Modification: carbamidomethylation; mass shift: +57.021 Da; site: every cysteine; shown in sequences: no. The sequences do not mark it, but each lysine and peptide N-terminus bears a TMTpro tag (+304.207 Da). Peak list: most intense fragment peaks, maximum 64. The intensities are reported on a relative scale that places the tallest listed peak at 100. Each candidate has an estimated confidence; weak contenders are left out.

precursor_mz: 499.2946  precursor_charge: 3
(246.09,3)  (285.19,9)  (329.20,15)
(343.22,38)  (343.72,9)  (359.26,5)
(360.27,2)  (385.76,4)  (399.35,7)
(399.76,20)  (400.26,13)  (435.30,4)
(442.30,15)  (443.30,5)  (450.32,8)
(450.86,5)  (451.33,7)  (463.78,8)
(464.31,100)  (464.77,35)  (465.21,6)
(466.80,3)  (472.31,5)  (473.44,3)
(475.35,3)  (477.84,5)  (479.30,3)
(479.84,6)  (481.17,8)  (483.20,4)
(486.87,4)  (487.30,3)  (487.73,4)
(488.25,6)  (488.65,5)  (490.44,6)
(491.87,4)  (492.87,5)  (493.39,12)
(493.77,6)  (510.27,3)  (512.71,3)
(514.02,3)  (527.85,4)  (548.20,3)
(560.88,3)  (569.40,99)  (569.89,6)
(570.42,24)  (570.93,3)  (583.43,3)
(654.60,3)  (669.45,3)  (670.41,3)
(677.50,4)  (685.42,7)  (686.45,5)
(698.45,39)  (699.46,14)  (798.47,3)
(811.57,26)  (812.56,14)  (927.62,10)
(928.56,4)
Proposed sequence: HGWLEPLLAR
Probability: 99%
Modifications: only the fixed ones
Formula: C64[13C]7H111N17[15N]2O16
Mass error: -0.8 ppm
Intensity explained: 61%
Bonds covered: 7 of 9
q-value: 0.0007
Order not fixed by the main ion series: G2-W3, A9-R10
Fragment matches:
| m/z | ion |
|---|---|
| 464.31 | b5++ |
| 569.40 | y5+ or b7++ |
| 698.45 | y6+ |
| 343.22 | b3++ |
| 811.57 | y7+ |
| 399.76 | b4++ |
| 442.30 | b1+ |
| 812.56 | y7+ isotope |
| 699.46 | y6+ isotope |
| 493.39 | precursor-H2O+++ |
| 927.62 | b5+ |
| 285.19 | y5++ |
| 685.42 | b3+ |
| 472.31 | y4+ |
| 443.30 | b1+ isotope |
| 359.26 | y3+ |
| 527.85 | y9++ |
| 928.56 | b5+ isotope |
| 246.09 | y2+ |
| 798.47 | b4+ |

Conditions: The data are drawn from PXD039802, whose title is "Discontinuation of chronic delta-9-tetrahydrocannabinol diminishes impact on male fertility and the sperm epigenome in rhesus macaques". The origin of the sample is Macaca mulatta. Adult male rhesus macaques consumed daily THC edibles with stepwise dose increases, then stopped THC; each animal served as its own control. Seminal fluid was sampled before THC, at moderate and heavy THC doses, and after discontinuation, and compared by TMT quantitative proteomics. The protein sample was treated with trypsin for digestion. Instrument used: Orbitrap Fusion. Low-resolution MS/MS; allow 0.5 m/z on fragment masses.